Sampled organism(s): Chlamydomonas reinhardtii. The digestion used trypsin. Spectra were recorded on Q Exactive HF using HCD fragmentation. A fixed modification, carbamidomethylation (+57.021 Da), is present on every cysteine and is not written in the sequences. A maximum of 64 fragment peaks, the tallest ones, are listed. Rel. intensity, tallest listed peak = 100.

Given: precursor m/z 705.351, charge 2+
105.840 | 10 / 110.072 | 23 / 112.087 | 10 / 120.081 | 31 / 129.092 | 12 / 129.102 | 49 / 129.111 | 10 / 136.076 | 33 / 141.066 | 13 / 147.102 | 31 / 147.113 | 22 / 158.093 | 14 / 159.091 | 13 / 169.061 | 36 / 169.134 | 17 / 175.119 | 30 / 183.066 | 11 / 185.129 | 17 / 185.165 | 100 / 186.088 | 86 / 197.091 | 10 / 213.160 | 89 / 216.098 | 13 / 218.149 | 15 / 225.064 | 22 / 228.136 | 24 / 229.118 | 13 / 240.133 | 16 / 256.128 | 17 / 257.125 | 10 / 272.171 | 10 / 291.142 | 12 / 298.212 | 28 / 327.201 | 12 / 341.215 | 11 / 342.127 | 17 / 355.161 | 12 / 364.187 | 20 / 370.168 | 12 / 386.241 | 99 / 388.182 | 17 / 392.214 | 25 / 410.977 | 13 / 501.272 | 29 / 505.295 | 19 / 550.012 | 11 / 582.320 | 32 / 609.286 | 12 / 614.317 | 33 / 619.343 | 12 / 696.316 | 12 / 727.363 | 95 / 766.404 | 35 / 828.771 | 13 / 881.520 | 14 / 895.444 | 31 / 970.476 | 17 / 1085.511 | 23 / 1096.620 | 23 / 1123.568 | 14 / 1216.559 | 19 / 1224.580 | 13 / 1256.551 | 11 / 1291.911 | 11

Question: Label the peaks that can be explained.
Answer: F immonium = 120.081, y1-H2O = 129.102, y1 = 147.113, a2 = 158.093, b2-NH3 = 169.061, b2 = 186.088, y4 = 392.214, y5 = 505.295, y6 = 619.343, y7 = 766.404, y8 = 895.444, y10 = 1123.568

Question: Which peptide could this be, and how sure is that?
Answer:
#1 ANTDLEFNLGTSK	near certain, 99%

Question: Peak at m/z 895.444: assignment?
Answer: The ion y8 gives the peak at m/z 895.444; it corresponds to the last 8 residues (EFNLGTSK), charge 1+.